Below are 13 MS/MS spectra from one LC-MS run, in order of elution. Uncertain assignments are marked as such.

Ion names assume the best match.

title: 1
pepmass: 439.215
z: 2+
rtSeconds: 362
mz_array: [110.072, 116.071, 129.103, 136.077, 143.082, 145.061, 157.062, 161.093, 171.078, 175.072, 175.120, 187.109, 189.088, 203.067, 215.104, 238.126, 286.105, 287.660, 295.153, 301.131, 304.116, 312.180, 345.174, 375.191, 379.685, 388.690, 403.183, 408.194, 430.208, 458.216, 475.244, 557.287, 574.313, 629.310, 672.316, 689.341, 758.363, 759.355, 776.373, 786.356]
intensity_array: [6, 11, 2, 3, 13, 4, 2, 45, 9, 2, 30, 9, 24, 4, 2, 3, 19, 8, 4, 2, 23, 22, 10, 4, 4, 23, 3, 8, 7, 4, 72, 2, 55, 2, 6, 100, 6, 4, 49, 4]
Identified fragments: [(175.120, "y1 +R"), (312.180, "y2 +H"), (475.244, "y3 +Y"), (574.313, "y4 +V"), (287.660, "y4^2"), (689.341, "y5 +D"), (345.174, "y5^2"), (776.373, "y6 +S"), (388.690, "y6^2"), (189.088, "b2 +TS"), (304.116, "b3 +D"), (403.183, "b4 +V"), (295.153, "y2-NH3"), (458.216, "y3-NH3"), (557.287, "y4-NH3"), (672.316, "y5-NH3"), (758.363, "y6-H2O"), (379.685, "y6-H2O^2"), (171.078, "b2-H2O"), (286.105, "b3-H2O"), (161.093, "a2"), (375.191, "a4"), (430.208, "prec-H2O^2"), (175.072, "int(SD-CO)"), (187.109, "int(DV-CO)"), (203.067, "int(SD)"), (215.104, "int(DV)"), (301.131, "int(YH)"), (110.072, "H immonium"), (136.077, "Y immonium")]
Proposed peptide: TSDVYHR
Estimated probability: 0.99
Chemical formula: C37H56N12O13
Measured neutral mass: 876.415 Da

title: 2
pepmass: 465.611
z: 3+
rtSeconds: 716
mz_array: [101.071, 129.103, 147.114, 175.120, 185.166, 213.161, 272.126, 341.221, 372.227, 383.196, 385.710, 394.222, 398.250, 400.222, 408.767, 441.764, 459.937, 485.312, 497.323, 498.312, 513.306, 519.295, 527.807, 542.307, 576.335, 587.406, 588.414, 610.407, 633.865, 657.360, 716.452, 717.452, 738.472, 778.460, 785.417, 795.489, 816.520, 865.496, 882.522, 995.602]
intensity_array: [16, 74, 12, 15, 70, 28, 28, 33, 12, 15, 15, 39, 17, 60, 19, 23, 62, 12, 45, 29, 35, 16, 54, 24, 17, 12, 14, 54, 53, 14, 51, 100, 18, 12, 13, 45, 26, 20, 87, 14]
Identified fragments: [(147.114, "y1 +K"), (341.221, "y3 +PP"), (497.323, "y4 +R"), (610.407, "y5 +I"), (738.472, "y6 +Q"), (795.489, "y7 +G"), (398.250, "y7^2"), (882.522, "y8 +S"), (441.764, "y8^2"), (995.602, "y9 +I"), (498.312, "y9^2"), (633.865, "y12^2 +GDV"), (400.222, "b4"), (513.306, "b5 +I"), (657.360, "b7 +SG"), (785.417, "b8 +Q"), (527.807, "b10^2 +IR"), (576.335, "b11^2 +P"), (129.103, "y1-H2O"), (778.460, "y7-NH3"), (865.496, "y8-NH3"), (383.196, "b4-NH3"), (519.295, "b10-NH3^2"), (372.227, "a4"), (485.312, "a5"), (459.937, "prec-NH3^3"), (185.166, "int(VI-CO)"), (213.161, "int(VI)"), (272.126, "int(GDV)"), (101.071, "Q immonium")]
Proposed peptide: KGDVISGQIRPPK
Estimated probability: 0.99
Chemical formula: C61H107N19O18
Measured neutral mass: 1393.811 Da

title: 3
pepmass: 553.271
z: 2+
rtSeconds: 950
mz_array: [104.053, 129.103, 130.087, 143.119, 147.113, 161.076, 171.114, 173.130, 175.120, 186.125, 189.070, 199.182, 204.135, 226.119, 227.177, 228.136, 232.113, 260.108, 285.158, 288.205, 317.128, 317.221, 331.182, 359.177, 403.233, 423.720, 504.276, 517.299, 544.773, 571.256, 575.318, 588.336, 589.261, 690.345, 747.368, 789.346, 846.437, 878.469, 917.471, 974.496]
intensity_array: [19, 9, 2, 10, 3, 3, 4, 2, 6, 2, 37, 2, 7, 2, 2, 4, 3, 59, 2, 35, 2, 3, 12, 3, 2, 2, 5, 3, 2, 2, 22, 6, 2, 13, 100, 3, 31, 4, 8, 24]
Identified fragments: [(175.120, "y1 +R"), (288.205, "y2 +I"), (403.233, "y3 +D"), (504.276, "y4 +T"), (575.318, "y5 +A"), (690.345, "y6 +D"), (747.368, "y7 +G"), (846.437, "y8 +V"), (423.720, "y8^2"), (917.471, "y9 +A"), (974.496, "y10 +G"), (189.070, "b2 +MG"), (260.108, "b3 +A"), (359.177, "b4 +V"), (161.076, "a2"), (232.113, "a3"), (331.182, "a4"), (143.119, "int(AV-CO)"), (171.114, "int(AV)"), (228.136, "int(GAV)"), (285.158, "int(GAVG)"), (104.053, "M immonium")]
Proposed peptide: MGAVGDATDIR
Estimated probability: 0.99
Chemical formula: C44H76N14O17S
Measured neutral mass: 1104.527 Da

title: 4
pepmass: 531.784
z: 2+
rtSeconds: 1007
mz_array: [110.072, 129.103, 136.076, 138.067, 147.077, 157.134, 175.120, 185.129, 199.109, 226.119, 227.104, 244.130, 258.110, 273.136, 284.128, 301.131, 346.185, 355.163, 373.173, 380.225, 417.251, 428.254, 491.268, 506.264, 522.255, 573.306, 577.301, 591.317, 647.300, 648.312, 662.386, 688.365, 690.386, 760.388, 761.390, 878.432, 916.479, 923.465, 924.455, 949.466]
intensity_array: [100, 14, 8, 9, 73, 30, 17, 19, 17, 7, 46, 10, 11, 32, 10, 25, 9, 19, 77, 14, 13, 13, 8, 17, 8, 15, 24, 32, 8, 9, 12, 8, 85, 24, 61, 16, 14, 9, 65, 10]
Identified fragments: [(147.077, "y2 +GA"), (373.173, "y4 +PE"), (878.432, "y8"), (949.466, "y9 +A"), (185.129, "b2 +LA"), (428.254, "b4 +DK"), (591.317, "b5 +Y"), (690.386, "b6 +V"), (916.479, "b8 +PE"), (258.110, "y3-H2O"), (355.163, "y4-H2O"), (573.306, "b5-H2O"), (157.134, "a2"), (662.386, "a6"), (199.109, "int(PE-CO)"), (227.104, "int(PE)"), (244.130, "int(DK)"), (284.128, "int(PEG)"), (506.264, "int(DKYV)"), (136.076, "Y immonium")]
Proposed peptide: LADKYVPEGA
Estimated probability: 0.90
Chemical formula: C48H75N11O16
Measured neutral mass: 1061.553 Da

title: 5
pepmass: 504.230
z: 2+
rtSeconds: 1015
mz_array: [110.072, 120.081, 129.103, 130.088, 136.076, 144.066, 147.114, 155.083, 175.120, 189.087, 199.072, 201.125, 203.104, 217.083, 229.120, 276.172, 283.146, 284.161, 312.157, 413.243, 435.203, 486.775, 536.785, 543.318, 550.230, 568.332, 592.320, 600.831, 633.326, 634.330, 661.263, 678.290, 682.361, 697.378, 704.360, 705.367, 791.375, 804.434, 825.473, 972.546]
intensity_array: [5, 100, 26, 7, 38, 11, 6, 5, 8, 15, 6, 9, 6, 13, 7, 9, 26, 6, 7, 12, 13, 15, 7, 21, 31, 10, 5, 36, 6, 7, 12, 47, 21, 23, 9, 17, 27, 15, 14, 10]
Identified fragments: [(175.120, "y1 +R"), (435.203, "y3 +ME"), (550.230, "y4 +D"), (678.290, "y5 +Q"), (791.375, "y6 +L"), (217.083, "b2 +DT"), (661.263, "y5-NH3"), (199.072, "b2-H2O"), (312.157, "b3-H2O"), (189.087, "a2")]
Proposed peptide: DTLQDMER
Estimated probability: 0.99
Chemical formula: C39H66N12O17S
Measured neutral mass: 1006.445 Da
Probably co-isolated: FYDLFKEQHRK (3+, m/z 504.27): y1 147.114, y4 568.332, y5 697.378, y6 825.473, y7 972.546

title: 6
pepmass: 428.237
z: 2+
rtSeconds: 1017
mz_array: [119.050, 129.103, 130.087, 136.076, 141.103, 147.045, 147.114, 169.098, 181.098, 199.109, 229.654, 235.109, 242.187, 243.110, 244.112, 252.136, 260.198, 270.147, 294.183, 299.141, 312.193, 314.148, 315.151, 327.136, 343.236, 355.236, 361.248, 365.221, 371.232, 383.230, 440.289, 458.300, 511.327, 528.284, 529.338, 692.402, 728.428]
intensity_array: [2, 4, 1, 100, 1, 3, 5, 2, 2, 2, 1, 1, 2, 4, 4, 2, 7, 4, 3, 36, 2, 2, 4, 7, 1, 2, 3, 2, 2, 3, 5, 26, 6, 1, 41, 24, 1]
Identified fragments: [(147.114, "y1 +K"), (260.198, "y2 +L"), (361.248, "y3 +T"), (458.300, "y4 +P"), (229.654, "y4^2"), (529.338, "y5 +A"), (692.402, "y6 +Y"), (327.136, "b2 +YY"), (129.103, "y1-H2O"), (130.087, "y1-NH3"), (242.187, "y2-H2O"), (343.236, "y3-H2O"), (440.289, "y4-H2O"), (511.327, "y5-H2O"), (299.141, "a2"), (141.103, "int(AP-CO)"), (169.098, "int(AP)"), (181.098, "int(PT-H2O)"), (199.109, "int(PT)"), (235.109, "int(YA)"), (252.136, "int(APT-H2O)"), (270.147, "int(APT)"), (294.183, "int(PTL-H2O)"), (312.193, "int(PTL)"), (383.230, "int(APTL)"), (136.076, "Y immonium")]
Proposed peptide: YYAPTLK
Estimated probability: 0.99
Chemical formula: C42H62N8O11
Measured neutral mass: 854.459 Da

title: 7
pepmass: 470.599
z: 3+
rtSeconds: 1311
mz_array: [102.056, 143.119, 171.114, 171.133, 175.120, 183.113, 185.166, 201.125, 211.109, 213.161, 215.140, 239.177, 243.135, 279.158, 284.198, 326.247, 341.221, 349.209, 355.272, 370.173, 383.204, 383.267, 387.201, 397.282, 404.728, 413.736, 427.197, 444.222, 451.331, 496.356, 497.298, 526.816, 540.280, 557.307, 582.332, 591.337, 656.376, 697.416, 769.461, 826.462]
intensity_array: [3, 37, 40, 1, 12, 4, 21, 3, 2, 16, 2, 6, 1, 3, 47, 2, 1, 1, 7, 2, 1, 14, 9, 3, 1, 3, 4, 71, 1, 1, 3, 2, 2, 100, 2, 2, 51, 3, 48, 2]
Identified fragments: [(175.120, "y1 +R"), (497.298, "y4 +GHK"), (697.416, "y6 +SL"), (349.209, "y6^2"), (826.462, "y7 +E"), (413.736, "y7^2"), (526.816, "y9^2 +IL"), (591.337, "y10^2 +E"), (404.728, "y7-H2O^2"), (582.332, "y10-H2O^2"), (211.109, "b2-H2O"), (102.056, "a1"), (201.125, "a2")]
Proposed peptide: EVEILESLGHKR
Estimated probability: 0.90
Chemical formula: C61H104N18O20
Measured neutral mass: 1408.775 Da
Probably co-isolated: AVLVLGPDR (2+, m/z 470.29): b2 171.114, b3 284.198, b4 383.267, y3 387.201, y4 444.222, b5 496.356, y5 557.307, y6 656.376, y7 769.461

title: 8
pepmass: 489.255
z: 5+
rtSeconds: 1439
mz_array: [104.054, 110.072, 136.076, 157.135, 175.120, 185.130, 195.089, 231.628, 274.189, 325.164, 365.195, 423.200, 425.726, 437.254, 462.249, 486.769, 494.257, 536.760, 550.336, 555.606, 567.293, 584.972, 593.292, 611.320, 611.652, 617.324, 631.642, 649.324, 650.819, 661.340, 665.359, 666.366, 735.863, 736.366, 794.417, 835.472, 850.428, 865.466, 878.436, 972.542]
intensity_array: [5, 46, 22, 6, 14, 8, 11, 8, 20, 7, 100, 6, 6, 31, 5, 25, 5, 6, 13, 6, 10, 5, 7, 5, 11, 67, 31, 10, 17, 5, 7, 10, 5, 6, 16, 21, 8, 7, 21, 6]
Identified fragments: [(175.120, "y1 +R"), (274.189, "y2 +V"), (437.254, "y3 +Y"), (550.336, "y4 +L"), (665.359, "y5 +D"), (835.472, "y7 +GL"), (486.769, "y8^2 +H"), (584.972, "y14^3"), (617.324, "y15^3 +P"), (195.089, "b2 +HG"), (365.195, "b4 +LG"), (462.249, "b5 +P"), (231.628, "b5^2"), (593.292, "b6 +M"), (735.863, "b13^2"), (555.606, "b15^3 +HG"), (631.642, "b17^3 +LD"), (611.320, "prec^4"), (423.200, "int(HGLD)"), (104.054, "M immonium"), (110.072, "H immonium"), (136.076, "Y immonium"), (736.366, "b13^2+i")]
Proposed peptide: HGLGPMPMRDQLHHGLDLYVR
Estimated probability: 0.99
Chemical formula: C107H168N34O28S2
Measured neutral mass: 2441.239 Da

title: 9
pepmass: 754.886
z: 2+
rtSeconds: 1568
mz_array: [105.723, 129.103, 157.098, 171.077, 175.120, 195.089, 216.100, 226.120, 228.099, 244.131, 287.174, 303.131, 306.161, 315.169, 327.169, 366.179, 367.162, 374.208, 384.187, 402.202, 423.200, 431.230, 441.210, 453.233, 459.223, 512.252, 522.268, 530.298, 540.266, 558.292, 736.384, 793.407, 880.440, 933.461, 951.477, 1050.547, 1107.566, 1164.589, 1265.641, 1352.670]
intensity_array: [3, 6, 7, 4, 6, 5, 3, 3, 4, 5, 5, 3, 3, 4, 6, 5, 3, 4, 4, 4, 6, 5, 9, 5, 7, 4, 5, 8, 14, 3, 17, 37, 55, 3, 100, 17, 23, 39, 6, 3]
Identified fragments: [(175.120, "y1 +R"), (306.161, "y2 +M"), (453.233, "y3 +F"), (540.266, "y4 +S"), (736.384, "y6 +PV"), (793.407, "y7 +G"), (880.440, "y8 +S"), (951.477, "y9 +A"), (1050.547, "y10 +V"), (1107.566, "y11 +G"), (1164.589, "y12 +G"), (1265.641, "y13 +T"), (1352.670, "y14 +S"), (157.098, "b2 +VG"), (244.131, "b3 +S"), (402.202, "b5 +TG"), (459.223, "b6 +G"), (558.292, "b7 +V"), (933.461, "y9-H2O"), (226.120, "b3-H2O"), (327.169, "b4-H2O"), (384.187, "b5-H2O"), (441.210, "b6-H2O"), (129.103, "a2"), (374.208, "a5"), (431.230, "a6"), (530.298, "a7"), (216.100, "int(TGG)"), (303.131, "int(GSTG)"), (315.169, "int(TGGV)")]
Proposed peptide: VGSTGGVASGPVSFMR
Estimated probability: 0.99
Chemical formula: C64H105N19O21S
Measured neutral mass: 1507.757 Da

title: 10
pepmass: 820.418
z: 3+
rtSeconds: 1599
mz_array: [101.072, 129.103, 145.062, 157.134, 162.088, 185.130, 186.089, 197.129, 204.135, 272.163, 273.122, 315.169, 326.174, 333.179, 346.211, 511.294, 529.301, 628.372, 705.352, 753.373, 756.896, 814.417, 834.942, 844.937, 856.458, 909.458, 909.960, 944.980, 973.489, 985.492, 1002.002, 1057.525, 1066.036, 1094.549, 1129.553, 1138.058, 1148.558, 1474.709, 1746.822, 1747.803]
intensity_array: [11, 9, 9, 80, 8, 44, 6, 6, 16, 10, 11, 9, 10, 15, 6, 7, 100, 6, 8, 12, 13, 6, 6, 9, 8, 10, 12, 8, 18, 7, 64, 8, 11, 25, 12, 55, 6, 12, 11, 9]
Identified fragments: [(204.135, "y2 +GK"), (333.179, "y3 +E"), (529.301, "y5 +PV"), (628.372, "y6 +V"), (856.458, "y8 +NN"), (985.492, "y9 +E"), (1148.558, "y10 +Y"), (844.937, "y15^2"), (909.458, "y16^2 +E"), (944.980, "y17^2 +A"), (973.489, "y18^2 +G"), (1002.002, "y19^2 +G"), (1066.036, "y20^2 +Q"), (1094.549, "y21^2 +G"), (1138.058, "y22^2 +S"), (185.130, "b2 +AL"), (272.163, "b3 +S"), (129.103, "y1-H2O"), (315.169, "y3-H2O"), (511.294, "y5-H2O"), (1057.525, "y20-NH3^2"), (1129.553, "y22-NH3^2"), (157.134, "a2"), (814.417, "prec-H2O^3"), (145.062, "int(SG)"), (186.089, "int(GQ)"), (197.129, "int(VP)"), (273.122, "int(SGQ)"), (326.174, "int(PVE)"), (101.072, "Q immonium"), (909.960, "y16^2+i")]
Proposed peptide: ALSGQGGAEALREAYENNVPVEGK
Estimated probability: 0.99
Chemical formula: C104H167N31O38
Measured neutral mass: 2458.232 Da

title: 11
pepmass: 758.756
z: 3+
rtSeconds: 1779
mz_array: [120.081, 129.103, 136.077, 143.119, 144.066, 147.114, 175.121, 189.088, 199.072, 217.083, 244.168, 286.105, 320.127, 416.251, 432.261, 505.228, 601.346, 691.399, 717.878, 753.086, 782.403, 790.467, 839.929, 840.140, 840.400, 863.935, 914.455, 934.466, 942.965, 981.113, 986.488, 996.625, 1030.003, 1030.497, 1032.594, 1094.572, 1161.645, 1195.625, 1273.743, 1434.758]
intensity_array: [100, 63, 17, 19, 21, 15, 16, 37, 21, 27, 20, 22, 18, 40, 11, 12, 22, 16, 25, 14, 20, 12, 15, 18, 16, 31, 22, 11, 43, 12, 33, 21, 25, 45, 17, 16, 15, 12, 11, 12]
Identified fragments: [(175.121, "y1 +R"), (601.346, "y6"), (753.086, "prec-NH3^3"), (136.077, "Y immonium")]
Proposed peptide: MEIIRIPGYLETEKAQIGGR
Estimated probability: 0.60
Measured neutral mass: 2273.246 Da

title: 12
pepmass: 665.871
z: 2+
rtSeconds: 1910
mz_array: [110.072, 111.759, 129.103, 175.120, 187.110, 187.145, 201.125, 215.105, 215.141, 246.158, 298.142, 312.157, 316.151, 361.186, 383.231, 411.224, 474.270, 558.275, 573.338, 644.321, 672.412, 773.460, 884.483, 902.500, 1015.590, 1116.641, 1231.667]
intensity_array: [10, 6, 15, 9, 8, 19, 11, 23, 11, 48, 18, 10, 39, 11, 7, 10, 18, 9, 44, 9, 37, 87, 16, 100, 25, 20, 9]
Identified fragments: [(175.120, "y1 +R"), (246.158, "y2 +A"), (361.186, "y3 +D"), (474.270, "y4 +L"), (573.338, "y5 +V"), (672.412, "y6 +V"), (773.460, "y7 +T"), (902.500, "y8 +E"), (1015.590, "y9 +L"), (1116.641, "y10 +T"), (1231.667, "y11 +D"), (215.105, "b2 +VD"), (316.151, "b3 +T"), (558.275, "b5 +LE"), (884.483, "y8-H2O"), (298.142, "b3-H2O"), (411.224, "b4-H2O"), (187.110, "a2"), (187.145, "int(TL-CO)"), (201.125, "int(TV)"), (215.141, "int(TL)")]
Proposed peptide: VDTLETVVLDAR
Estimated probability: 0.99
Chemical formula: C57H99N15O21
Measured neutral mass: 1329.727 Da

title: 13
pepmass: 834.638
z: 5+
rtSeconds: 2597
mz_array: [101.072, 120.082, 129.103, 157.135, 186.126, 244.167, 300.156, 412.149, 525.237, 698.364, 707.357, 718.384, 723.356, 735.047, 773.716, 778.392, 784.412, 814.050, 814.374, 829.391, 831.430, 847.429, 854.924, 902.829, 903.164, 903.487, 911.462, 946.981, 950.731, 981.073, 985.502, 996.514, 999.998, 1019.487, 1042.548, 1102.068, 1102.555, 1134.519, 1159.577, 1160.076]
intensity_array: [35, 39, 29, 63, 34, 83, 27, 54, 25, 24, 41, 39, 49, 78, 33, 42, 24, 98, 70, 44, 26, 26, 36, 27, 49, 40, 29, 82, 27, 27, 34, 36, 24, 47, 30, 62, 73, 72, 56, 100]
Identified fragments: [(244.167, "y2 +PK"), (718.384, "y6"), (847.429, "y7 +E"), (1019.487, "y9 +GD"), (1134.519, "y10 +D"), (723.356, "y13^2 +PTL"), (831.430, "y23^3"), (129.103, "y1-H2O"), (1102.555, "y20-H2O^2"), (412.149, "b4-NH3"), (525.237, "b5-NH3"), (707.357, "b12-H2O^2"), (101.072, "a1"), (120.082, "F immonium")]
Proposed peptide: QGQDLVYRQEITFVQAALGHKIEVPTLDGDETMEIPK
Estimated probability: 0.60
Measured neutral mass: 4168.154 Da

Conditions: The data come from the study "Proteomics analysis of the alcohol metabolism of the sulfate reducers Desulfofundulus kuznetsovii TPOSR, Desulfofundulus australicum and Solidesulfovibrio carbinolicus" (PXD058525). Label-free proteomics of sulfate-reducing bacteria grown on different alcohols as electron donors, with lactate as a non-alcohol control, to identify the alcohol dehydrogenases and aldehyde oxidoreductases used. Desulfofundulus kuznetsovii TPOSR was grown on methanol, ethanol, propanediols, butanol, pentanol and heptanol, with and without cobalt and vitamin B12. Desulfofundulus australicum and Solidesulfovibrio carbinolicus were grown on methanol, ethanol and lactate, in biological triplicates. Sample conditions: material: cells; genotype: wild type; treatment: electron donor: ethanol; dose: 20 mM; medium: sulfate basal medium with cobalt and vitamin B12; time: mid-exponential phase. Protease for the digest: trypsin. Mass spectrometer Orbitrap Exploris 480, fragmentation HCD.